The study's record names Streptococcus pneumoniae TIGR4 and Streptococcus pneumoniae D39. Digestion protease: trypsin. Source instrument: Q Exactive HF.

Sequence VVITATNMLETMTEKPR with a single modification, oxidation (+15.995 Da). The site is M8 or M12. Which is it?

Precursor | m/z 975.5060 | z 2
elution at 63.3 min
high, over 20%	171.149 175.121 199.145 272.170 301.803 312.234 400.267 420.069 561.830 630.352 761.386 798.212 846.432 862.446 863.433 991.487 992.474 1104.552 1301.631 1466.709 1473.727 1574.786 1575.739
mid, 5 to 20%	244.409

M8 bears the modification, and the peptide is VVITATNM[Oxidation]LETMTEKPR. The observation of y7 at 862.446, y8 at 991.487 and y9 at 1104.552 is consistent with M8 and inconsistent with M12.

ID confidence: 0.99
Fragment ions:
175.121	y1
272.170	y2
400.267	y3
630.352	y5
761.386	y6
862.446	y7
991.487	y8
1104.552	y9
1466.709	y12
199.145	b2
312.234	b3
846.432	b8
1473.727	y13-CH4SO
1574.786	y14-CH4SO
171.149	a2